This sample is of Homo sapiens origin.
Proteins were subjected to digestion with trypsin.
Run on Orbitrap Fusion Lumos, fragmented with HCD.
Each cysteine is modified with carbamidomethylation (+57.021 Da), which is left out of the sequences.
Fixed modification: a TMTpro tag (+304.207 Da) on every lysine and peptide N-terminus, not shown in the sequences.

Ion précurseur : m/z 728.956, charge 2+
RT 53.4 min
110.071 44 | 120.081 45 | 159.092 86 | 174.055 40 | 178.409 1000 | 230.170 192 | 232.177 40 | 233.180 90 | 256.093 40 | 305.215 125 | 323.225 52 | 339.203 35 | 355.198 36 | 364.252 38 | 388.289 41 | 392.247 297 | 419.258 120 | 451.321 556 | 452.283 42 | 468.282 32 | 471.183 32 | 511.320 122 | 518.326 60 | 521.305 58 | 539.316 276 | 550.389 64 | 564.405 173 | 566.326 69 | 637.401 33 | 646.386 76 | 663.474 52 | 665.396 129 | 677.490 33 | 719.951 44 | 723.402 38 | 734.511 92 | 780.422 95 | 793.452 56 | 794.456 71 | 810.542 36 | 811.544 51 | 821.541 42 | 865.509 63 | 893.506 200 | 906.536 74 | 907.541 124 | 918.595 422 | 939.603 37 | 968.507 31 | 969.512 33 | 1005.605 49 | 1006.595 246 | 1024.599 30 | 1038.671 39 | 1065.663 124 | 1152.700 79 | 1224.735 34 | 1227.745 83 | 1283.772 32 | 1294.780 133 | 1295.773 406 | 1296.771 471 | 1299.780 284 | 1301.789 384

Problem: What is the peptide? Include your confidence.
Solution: SFPSGIIK (high)

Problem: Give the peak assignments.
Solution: imm. F (120.081), cleaved tag (305.215), int(PSGI) (355.198), a1 (364.252), b1 (392.247), y1 (451.321), int(PSGII) (468.282), a2 (511.320), b2-18 (521.305), b2 (539.316), y2 (564.405), y3 (677.490), prec-18^2 (719.951), b4 (723.402), y4 (734.511), b5 (780.422), y5 (821.541), a6 (865.509), b6 (893.506), y6 (918.595), b7 (1006.595), y7 (1065.663)

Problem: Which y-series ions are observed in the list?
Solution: y1, y2, y3, y4, y5, y6 and y7.

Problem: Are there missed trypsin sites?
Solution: Count: 0.

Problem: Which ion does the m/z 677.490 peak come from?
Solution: Peak m/z 677.490 -> y3: the last 3 residues (IIK), charge 1+.

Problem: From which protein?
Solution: F-BAR domain only protein 2 (FCHO2, Q0JRZ9), residues 576 to 583.